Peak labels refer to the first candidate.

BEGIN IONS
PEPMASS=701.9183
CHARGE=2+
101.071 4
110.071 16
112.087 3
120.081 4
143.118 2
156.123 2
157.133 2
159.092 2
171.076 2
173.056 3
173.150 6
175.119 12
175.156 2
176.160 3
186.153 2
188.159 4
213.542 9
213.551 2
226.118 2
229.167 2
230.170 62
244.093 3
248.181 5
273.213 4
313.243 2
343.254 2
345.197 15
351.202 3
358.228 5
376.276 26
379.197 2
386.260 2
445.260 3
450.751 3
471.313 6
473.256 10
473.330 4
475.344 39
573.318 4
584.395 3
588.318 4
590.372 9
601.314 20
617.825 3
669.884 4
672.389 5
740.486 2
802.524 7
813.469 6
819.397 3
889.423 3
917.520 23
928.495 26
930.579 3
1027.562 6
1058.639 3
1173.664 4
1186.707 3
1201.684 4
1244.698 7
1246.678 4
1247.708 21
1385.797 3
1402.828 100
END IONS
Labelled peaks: 376.276 y1 +K(tmt), 475.344 y2 +V, 590.372 y3 +D, 802.524 y5 +VL, 930.579 y6 +Q, 1058.639 y7 +Q, 345.197 b1 +(tmt)-D, 473.256 b2 +Q, 601.314 b3 +Q, 813.469 b5 +VL, 928.495 b6 +D, 1027.562 b7 +V, 445.260 a2, 573.318 a3, 1402.828 precursor, 101.071 imm. Q, 230.170 tag ion
Top candidate: (tmt)-DQQVLDVK(tmt) (confident, 99%)
Monoisotopic mass: 1401.8233 Da
Explained intensity: 61%
Backbone bonds with an ion: 6 of 7
Protein: SUMO-activating enzyme subunit 2 (UBA2, Q9UBT2)
Neutral mass: 1401.822 Da

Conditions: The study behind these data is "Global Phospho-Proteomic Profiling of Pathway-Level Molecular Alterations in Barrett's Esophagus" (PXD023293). The sample was sourced from Homo sapiens. Protein digestion was performed with trypsin. Spectra from Q Exactive HF-X. The software merged each recognised isotope cluster into one peak at charge 1.